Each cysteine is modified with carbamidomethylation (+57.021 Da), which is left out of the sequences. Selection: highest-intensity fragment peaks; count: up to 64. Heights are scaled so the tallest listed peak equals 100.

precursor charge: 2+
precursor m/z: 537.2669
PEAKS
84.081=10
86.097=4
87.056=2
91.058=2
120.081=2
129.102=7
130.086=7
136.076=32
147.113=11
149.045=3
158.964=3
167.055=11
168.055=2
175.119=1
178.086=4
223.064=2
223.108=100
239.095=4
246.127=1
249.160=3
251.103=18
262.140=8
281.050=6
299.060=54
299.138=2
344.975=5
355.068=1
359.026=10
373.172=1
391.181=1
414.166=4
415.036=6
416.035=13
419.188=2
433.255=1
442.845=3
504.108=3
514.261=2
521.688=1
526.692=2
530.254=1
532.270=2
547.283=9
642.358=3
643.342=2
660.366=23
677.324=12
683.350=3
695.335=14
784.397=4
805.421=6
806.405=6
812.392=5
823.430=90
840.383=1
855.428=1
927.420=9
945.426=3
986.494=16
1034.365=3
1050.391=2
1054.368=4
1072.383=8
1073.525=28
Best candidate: SYYIREDK - very strong, 99%
PTMs: none; Elemental formula: C48H72N12O16; Share of listed intensity explained: 67%; Bond coverage: 7 of 7; Protein: Site-2 protease family protein (NCAV_0296, A0A2K5APD4); Neutral mass: 1072.519 Da
Matched peaks:
84.081: imm. K-NH3
86.097: imm. L/I
129.102: y1-H2O
130.086: y1-NH3
136.076: imm. Y
147.113: y1
223.108: a2
251.103: b2
262.140: y2
373.172: y3-H2O
391.181: y3
414.166: b3
433.255: int YIR
514.261: int IRED
530.254: y4-NH3
547.283: y4
642.358: y5-H2O
643.342: y5-NH3
660.366: y5
683.350: b5
784.397: a6
805.421: y6-H2O
806.405: y6-NH3
812.392: b6
823.430: y6
927.420: b7
986.494: y7
1073.525: precursor

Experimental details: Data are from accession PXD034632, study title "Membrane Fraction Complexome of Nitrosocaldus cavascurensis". Sample: Candidatus Nitrosocaldus cavascurensis. Conditions of this sample: material: cell membrane fraction; medium: freshwater medium with 1 mM ammonium chloride and 1 mM pyruvate; setting: bioreactor batch culture at 68 °C, pH 7.0; extract: n-dodecyl-beta-D-maltoside solubilized membrane proteins, blue-native PAGE gel bands. Protease for the digest: trypsin. Data were collected on Q Exactive HF. The peak lists were processed by MaxQuant, which moves fragments of known charge to their 1+ m/z.